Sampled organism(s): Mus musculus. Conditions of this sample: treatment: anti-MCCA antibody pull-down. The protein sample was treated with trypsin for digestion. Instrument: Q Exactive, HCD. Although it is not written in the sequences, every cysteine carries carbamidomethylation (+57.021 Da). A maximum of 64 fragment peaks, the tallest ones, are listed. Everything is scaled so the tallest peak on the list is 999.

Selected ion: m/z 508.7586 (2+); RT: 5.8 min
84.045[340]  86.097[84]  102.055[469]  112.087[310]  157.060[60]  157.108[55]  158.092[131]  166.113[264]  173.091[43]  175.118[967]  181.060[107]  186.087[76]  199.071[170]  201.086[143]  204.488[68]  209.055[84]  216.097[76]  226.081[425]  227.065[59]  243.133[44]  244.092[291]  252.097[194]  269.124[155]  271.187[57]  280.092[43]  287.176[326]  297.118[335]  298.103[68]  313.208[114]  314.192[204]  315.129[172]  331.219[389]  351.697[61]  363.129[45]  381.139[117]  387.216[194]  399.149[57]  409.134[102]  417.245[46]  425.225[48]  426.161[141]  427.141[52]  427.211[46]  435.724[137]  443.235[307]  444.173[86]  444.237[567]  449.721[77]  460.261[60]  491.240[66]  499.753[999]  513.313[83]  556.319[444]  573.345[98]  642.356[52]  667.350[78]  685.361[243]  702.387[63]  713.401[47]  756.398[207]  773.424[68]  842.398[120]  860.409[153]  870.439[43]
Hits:
#1 ENAELERR: 99%
PTMs: none
Calculated mass: 1015.5047 Da
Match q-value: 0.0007
Observed mass: 1015.503 Da
Ion assignments: {"175.118": "y1", "331.219": "y2", "460.261": "y3", "573.345": "y4", "287.176": "y4^2+", "702.387": "y5", "351.697": "y5^2+", "773.424": "y6", "387.216": "y6^2+", "444.237": "y7^2+", "244.092": "b2", "315.129": "b3", "444.173": "b4", "842.398": "b7", "157.108": "y1-18", "158.092": "y1-17", "313.208": "y2-18", "314.192": "y2-17", "443.235": "y3-17", "556.319": "y4-17", "685.361": "y5-17", "756.398": "y6-17", "870.439": "y7-17", "435.724": "y7-17^2+", "226.081": "b2-18", "227.065": "b2-17", "297.118": "b3-18", "298.103": "b3-17", "426.161": "b4-18", "427.141": "b4-17", "102.055": "a1", "216.097": "a2", "499.753": "p-18^2+", "173.091": "internal-AE-28", "186.087": "internal-NA", "201.086": "internal-AE", "243.133": "internal-EL", "84.045": "Imm-E-18", "86.097": "Imm-L/I", "112.087": "Imm-R-17"}